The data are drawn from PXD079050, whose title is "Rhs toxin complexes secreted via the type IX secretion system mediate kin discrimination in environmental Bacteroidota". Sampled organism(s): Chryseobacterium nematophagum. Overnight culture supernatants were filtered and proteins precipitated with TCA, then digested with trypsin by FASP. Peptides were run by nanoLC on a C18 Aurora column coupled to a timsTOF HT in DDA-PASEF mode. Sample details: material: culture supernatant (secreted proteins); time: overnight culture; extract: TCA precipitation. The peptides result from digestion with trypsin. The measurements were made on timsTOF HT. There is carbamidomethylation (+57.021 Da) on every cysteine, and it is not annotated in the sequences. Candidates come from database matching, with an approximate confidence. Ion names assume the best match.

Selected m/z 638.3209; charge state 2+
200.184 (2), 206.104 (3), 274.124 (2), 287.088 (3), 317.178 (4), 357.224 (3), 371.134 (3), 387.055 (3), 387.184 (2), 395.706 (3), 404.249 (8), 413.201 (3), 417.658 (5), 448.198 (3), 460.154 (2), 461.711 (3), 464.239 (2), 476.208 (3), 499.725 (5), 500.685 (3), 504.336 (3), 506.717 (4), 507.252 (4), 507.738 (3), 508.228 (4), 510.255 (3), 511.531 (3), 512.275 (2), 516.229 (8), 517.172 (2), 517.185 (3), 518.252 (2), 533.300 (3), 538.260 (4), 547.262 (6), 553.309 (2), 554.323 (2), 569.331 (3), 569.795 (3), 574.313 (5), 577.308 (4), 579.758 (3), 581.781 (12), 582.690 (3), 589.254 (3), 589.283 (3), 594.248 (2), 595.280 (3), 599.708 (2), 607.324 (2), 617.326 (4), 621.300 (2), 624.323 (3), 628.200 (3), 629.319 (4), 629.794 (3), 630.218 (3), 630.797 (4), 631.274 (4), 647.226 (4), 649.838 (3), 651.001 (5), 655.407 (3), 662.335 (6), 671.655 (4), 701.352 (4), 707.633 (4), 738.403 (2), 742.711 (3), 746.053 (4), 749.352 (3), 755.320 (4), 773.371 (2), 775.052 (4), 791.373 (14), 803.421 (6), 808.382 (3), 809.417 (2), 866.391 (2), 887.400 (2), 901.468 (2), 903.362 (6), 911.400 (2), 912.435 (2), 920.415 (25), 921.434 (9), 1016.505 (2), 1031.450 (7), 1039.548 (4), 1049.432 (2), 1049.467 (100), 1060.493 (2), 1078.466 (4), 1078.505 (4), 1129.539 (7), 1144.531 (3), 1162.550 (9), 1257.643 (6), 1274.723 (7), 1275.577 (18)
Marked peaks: 404.249 y3 +KEK | 533.300 y4 +E | 662.335 y5 +E | 791.373 y6 +E | 920.415 y7 +E | 1049.467 y8 +E | 1162.550 y9 +I | 581.781 y9(2+) | 1129.539 b9 | 773.371 y6-H2O | 387.184 y6-H2O(2+) | 1031.450 y8-H2O | 516.229 y8-H2O(2+) | 1144.531 y9-H2O | 629.319 p-H2O(2+) | 629.794 p-NH3(2+)
Top candidate: IIEEEEEKEK
Confidence in the match: confident, 99%
Could also be: n/a
Molecular formula: C54H90N12O23; Calculated monoisotopic mass: 1274.6242 Da; Intensity explained: 42%; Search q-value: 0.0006; From protein: DUF2314 domain-containing protein (D1632_08685, A0A3M7LCG4); Protein positions: 210-219; Protein's organism: Chryseobacterium nematophagum; Observed mass: 1274.627 Da